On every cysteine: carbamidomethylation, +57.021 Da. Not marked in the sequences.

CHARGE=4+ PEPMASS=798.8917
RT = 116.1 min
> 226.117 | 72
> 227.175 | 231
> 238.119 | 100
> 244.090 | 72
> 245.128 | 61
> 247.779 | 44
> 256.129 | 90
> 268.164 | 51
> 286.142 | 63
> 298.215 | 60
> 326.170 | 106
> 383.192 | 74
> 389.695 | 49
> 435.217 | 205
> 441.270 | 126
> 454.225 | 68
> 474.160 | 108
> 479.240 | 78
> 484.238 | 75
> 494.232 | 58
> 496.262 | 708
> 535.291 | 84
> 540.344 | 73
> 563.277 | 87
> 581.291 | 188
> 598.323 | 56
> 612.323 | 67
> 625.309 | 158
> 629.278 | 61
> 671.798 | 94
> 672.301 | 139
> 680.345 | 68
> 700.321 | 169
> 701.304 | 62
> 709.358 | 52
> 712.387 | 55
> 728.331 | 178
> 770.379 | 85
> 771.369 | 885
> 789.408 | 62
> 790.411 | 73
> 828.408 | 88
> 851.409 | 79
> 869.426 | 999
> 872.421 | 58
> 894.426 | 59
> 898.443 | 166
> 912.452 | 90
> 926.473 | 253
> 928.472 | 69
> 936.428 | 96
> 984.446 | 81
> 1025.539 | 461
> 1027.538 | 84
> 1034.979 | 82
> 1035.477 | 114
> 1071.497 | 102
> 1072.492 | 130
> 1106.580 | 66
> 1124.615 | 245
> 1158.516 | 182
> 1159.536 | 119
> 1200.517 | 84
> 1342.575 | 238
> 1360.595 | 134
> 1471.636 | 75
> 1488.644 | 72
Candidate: LLAFAGHTDVVPTGPLDQW(ox)SSDPFEPSHR - about even, 40%
Precursor neutral mass: 3191.538 Da
Labelled peaks:
  227.18 b2
  238.12 int(PTG-H2O)
  245.13 int(PF)
  256.13 int(PTG)
  268.16 int(GPL)
  298.22 b3
  326.17 int(PLD)
  383.19 int(GPLD)
  435.22 y7++
  479.24 y4-NH3
  496.26 y4
  581.29 int(PTGPLD)
  625.31 y5
  671.80 y11-H2O++
  672.30 y11-H2O++ 13C
  851.41 y7-H2O
  869.43 y7
  926.47 b9
  984.45 y8
  1025.54 b10
  1034.98 y18++
  1035.48 y18++ 13C
  1071.50 y9
  1072.49 y9 13C
  1124.62 b11
  1158.52 y10
  1342.58 y11-H2O
  1360.60 y11
  1471.64 y12-NH3
  1488.64 y12

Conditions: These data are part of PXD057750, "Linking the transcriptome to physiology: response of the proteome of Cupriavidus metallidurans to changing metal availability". Sample organism: Cupriavidus metallidurans CH34. Conditions of this sample: medium: Tris-buffered mineral salt medium with sodium gluconate. The protease here was trypsin. Fragment spectra were generated by HCD and measured on Orbitrap Exploris 480.